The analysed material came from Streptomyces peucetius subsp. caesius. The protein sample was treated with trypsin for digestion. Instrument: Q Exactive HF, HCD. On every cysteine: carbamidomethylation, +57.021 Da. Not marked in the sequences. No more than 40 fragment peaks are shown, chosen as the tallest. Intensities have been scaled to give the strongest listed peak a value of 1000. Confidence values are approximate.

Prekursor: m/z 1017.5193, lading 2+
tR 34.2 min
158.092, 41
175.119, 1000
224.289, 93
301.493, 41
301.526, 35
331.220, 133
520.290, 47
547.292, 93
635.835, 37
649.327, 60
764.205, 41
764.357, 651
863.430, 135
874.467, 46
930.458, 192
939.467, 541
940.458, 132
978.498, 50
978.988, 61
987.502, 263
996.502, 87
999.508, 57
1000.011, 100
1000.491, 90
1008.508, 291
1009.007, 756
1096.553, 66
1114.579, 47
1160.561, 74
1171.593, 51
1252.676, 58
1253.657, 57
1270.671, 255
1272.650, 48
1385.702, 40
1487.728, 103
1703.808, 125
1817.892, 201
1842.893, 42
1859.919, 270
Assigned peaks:
  175.119 y1
  1009.007 parent-NH3^2
  764.357 b6
  1008.508 parent-H2O^2
  1859.919 b16
  1270.671 y11
  930.458 b16^2
  863.430 b7
  331.220 y2
  1703.808 b15
  1487.728 b13
  547.292 y4
  1160.561 b10
  649.327 b5
  1252.676 y11-H2O
  1253.657 y11-NH3
  1171.593 y10
  520.290 b4
  874.467 y7
  1842.893 b16-NH3
  158.092 y1-NH3
  1385.702 y12
  635.835 y11^2
Putative peptide: YLSREDVPAEVVESERR - almost certain
Calculated monoisotopic mass: 2033.0178 Da | Intensity explained: 70% | Cleavages seen: 8 of 16